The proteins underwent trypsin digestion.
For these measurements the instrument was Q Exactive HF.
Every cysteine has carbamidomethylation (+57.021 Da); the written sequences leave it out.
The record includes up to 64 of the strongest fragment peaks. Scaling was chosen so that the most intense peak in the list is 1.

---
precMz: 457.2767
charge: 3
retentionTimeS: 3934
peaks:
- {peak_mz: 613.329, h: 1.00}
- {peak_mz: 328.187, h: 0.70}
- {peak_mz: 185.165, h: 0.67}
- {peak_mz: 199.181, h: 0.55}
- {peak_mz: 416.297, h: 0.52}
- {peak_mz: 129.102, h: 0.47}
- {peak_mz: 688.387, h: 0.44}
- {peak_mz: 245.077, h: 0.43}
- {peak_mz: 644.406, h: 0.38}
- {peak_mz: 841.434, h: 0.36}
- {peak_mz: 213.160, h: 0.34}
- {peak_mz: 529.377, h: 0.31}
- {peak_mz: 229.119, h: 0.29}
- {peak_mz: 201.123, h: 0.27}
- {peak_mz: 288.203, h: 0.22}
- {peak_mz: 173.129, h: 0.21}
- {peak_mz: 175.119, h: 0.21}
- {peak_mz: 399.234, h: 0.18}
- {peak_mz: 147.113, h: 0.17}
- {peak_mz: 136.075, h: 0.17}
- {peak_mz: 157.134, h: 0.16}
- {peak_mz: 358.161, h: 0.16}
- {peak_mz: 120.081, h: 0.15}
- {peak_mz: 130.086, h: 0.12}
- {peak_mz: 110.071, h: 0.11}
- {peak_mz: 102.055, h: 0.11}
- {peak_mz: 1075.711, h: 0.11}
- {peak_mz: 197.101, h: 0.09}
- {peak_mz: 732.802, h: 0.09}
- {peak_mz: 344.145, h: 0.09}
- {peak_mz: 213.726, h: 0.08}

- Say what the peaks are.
  175.119 = y1 +R, 288.203 = y2 +I, 416.297 = y3 +K, 529.377 = y4 +I, 644.406 = y5 +D, 399.234 = b3 +RLE, 613.329 = b5 +VD, 841.434 = b7 +ID, 328.187 = int(VDI), 344.145 = int(EVD), 102.055 = imm(E)

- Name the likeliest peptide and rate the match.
    RLEVDIDIKIR (99%)

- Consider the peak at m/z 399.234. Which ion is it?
  Ion b3 is the peak at m/z 399.234: the first 3 residues (RLE), charge 1+.

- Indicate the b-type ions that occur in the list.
  b3, b5 and b7.

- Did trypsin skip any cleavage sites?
  Cleavage was missed after R1 and K9, for a total of 2.